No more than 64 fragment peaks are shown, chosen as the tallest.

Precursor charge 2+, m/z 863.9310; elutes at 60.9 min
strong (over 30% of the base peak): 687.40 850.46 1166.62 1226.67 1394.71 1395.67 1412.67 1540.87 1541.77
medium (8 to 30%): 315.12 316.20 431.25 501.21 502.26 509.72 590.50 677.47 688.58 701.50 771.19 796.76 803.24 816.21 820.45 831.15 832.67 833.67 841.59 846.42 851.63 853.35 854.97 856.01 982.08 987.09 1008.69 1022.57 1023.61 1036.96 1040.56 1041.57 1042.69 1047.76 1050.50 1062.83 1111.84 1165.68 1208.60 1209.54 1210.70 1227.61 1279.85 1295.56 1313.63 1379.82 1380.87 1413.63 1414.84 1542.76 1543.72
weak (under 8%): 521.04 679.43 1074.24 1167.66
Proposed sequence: SPYTLDSLYWSVKPA
Posterior probability: 99%
Modified residues: none
Calculated mass: 1725.8614 Da
Mass error: -8.1 ppm
Cleavages seen: 10 of 14
Protein match: Ribosomal biogenesis protein LAS1L (LAS1L, Q9Y4W2)
Residues: 528-542
Precursor neutral mass: 1725.847 Da
Peptide ends: one end was not made by the enzyme
Explained peaks: y3 315.12, b4-H2O 431.25, y5 501.21, y5 isotope 502.26, b6 677.47, y6 687.40, y6 isotope 688.58, y14^2+ 820.45, y7 850.46, y7 isotope 851.63, precursor-H2O^2+ 854.97, b9-H2O 1022.57, b9-H2O isotope 1023.61, b9 1040.56, y9 1050.50, y10 1165.68, b10-H2O 1208.60, b10-H2O isotope 1209.54, b10 1226.67, b10 isotope 1227.61, b11-H2O 1295.56, b11 1313.63, y12 1379.82, b12-H2O 1394.71, b12 1412.67, b12 isotope 1413.63, b13 1540.87, b13 isotope 1541.77

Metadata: Sample species: Homo sapiens. Proteins were cut into peptides with trypsin. MS instrument: LTQ Orbitrap Velos | fragmentation: CID. Expect fragment mass errors of up to 0.5 m/z.